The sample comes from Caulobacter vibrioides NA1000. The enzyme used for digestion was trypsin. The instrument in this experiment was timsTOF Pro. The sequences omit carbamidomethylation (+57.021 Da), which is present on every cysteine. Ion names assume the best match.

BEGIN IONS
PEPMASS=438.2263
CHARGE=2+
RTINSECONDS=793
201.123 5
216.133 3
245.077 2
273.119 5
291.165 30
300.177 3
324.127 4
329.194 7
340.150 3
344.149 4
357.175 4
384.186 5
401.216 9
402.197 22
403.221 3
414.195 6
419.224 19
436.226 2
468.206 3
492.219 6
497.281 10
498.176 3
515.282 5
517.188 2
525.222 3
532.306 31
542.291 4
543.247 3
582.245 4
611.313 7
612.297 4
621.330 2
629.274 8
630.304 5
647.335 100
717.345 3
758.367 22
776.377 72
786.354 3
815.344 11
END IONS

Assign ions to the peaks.
- 291.165: y3 +GSK
- 419.224: y4 +Q
- 532.306: y5 +I
- 647.335: y6 +D
- 776.377: y7 +E
- 344.149: b3 +VED
- 216.133: y2-H2O
- 401.216: y4-H2O
- 402.197: y4-NH3
- 515.282: y5-NH3
- 630.304: y6-NH3
- 758.367: y7-H2O
- 201.123: a2
- 245.077: int. ED
- 273.119: int. QGS
- 357.175: int. DIQ
- 414.195: int. DIQG

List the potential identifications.
1. VEDIQGSK (99%)